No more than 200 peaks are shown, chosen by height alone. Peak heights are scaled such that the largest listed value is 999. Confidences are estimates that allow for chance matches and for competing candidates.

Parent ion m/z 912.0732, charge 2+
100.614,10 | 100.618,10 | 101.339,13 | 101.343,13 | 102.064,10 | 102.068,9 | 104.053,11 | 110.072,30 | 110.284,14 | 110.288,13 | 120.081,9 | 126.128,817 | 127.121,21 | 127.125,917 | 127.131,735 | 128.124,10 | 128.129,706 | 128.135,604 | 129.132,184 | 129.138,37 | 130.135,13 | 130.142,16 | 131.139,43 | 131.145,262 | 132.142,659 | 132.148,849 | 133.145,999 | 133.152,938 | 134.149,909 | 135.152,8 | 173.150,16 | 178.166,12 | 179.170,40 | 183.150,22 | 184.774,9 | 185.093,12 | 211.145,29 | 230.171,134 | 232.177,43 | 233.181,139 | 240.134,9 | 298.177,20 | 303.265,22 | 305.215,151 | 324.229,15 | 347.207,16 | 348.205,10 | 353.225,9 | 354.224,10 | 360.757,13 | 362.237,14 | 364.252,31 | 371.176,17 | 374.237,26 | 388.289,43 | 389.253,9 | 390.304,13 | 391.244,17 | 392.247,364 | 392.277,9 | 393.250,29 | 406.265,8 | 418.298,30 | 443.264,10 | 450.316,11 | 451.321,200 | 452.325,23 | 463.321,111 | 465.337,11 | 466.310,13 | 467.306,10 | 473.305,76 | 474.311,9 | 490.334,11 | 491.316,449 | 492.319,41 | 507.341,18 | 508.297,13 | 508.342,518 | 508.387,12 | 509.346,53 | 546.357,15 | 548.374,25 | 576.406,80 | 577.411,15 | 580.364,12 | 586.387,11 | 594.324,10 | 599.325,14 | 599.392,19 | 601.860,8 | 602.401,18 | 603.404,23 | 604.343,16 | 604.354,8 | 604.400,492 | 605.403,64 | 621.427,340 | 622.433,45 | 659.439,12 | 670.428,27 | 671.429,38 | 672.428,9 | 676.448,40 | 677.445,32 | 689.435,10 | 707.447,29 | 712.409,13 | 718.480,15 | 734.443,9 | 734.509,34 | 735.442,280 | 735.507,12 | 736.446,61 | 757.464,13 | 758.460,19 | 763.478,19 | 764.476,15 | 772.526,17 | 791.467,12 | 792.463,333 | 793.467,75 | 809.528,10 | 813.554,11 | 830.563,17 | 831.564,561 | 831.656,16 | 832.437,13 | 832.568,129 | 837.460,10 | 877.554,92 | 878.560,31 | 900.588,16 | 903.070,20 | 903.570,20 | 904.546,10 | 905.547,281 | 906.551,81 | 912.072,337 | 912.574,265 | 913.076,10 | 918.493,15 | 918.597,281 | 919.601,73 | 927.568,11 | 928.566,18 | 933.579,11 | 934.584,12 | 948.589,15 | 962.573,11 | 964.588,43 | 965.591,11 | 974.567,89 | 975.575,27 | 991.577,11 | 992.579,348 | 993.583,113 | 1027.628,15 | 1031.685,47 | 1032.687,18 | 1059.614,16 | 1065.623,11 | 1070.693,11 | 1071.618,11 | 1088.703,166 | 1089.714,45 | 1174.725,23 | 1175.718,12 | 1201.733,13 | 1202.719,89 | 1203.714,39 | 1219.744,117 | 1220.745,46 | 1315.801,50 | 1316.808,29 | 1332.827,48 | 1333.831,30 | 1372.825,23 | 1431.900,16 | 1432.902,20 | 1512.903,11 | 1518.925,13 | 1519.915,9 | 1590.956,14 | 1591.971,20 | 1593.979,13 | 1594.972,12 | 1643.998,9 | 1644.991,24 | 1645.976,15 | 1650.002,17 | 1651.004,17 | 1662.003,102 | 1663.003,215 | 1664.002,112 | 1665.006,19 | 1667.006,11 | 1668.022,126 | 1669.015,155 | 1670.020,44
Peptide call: [TMTpro]-SVIMGLSPILGK[TMTpro]
Match confidence: 99%
Modifications: a TMTpro tag on the N-terminus and a TMTpro tag on K12; Chemical formula: C71[13C]14H149N15[15N]4O21S; Calculated mass: 1822.1247 Da; Share of listed intensity explained: 87%; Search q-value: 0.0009; Neutral mass: 1822.132 Da; Specificity: one end was not made by the enzyme; Order taken from the database: none
Peak assignments: y(1) +K[TMTpro] (451.321) | y(2) +G (508.342) | y(3) +L (621.427) | y(4) +I (734.509) | y(5) +P (831.564) | y(6) +S (918.597) | y(7) +L (1031.685) | y(8) +G (1088.703) | y(9) +M (1219.744) | y(10) +I (1332.827) | y(11) +V (1431.900) | b(1) +[TMTpro]-S (392.247) | b(2) +V (491.316) | b(3) +I (604.400) | b(4) +M (735.442) | b(5) +G (792.463) | b(6) +L (905.547) | b(7) +S (992.579) | b(9) +PI (1202.719) | b(10) +L (1315.801) | b(11) +G (1372.825) | y(2)-H2O (490.334) | y(6)-H2O (900.588) | y(7)-H2O 2+ (507.341) | y(8)-H2O (1070.693) | y(9)-H2O (1201.733) | y(9)-NH3 2+ (601.860) | y(11)-H2O 2+ (707.447) | b(2)-H2O (473.305) | b(3)-H2O (586.387) | b(7)-H2O (974.567) | b(8)-H2O (1071.618) | a(1) (364.252) | a(2) (463.321) | a(3) (576.406) | a(6) (877.554) | a(7) (964.588) | a(9) (1174.725) | prec-H2O 2+ (903.070) | prec 2+ (912.072) | internal PI-CO (183.150) | internal SP (185.093) | internal PI (211.145) | internal LSP (298.177) | internal PIL (324.229) | imm(M) (104.053) | cleaved tag (305.215) | reporter (126.128) | reporter (127.121) | reporter (127.125) | reporter (127.131) | reporter (128.124) | reporter (128.129) | reporter (128.135) | reporter (129.132) | reporter (129.138) | reporter (130.135) | reporter (130.142) | reporter (131.139) | reporter (131.145) | reporter (132.142) | reporter (132.148) | reporter (133.145) | reporter (133.152) | reporter (134.149) | reporter (135.152) | b(1) 13C (393.250) | y(1) 13C (452.325) | b(2)-H2O 13C (474.311) | b(2) 13C (492.319) | y(2) 13C (509.346) | a(3) 13C (577.411) | b(3) 13C (605.403) | y(3) 13C (622.433) | y(4) 13C (735.507) | b(4) 13C (736.446) | b(5) 13C (793.467) | y(5) 13C (832.568) | a(6) 13C (878.560) | prec-H2O 2+ 13C (903.570) | b(6) 13C (906.551) | prec 2+ 13C (912.574) | prec 2+ 13C2 (913.076) | y(6) 13C (919.601) | a(7) 13C (965.591) | b(7)-H2O 13C (975.575) | b(7) 13C (993.583) | y(7) 13C (1032.687) | y(8) 13C (1089.714) | a(9) 13C (1175.718) | b(9) 13C (1203.714) | y(9) 13C (1220.745) | b(10) 13C (1316.808) | y(10) 13C (1333.831) | y(11) 13C (1432.902)

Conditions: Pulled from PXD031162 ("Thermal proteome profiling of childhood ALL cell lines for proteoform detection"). The sample was prepared from Homo sapiens. Experimental condition: material: cells; health: childhood B cell precursor acute lymphoblastic leukemia; extract: soluble protein after heat treatment; fraction: 56. Cleavage enzyme: trypsin. Fragmentation was carried out by HCD, with Q Exactive HF as the instrument.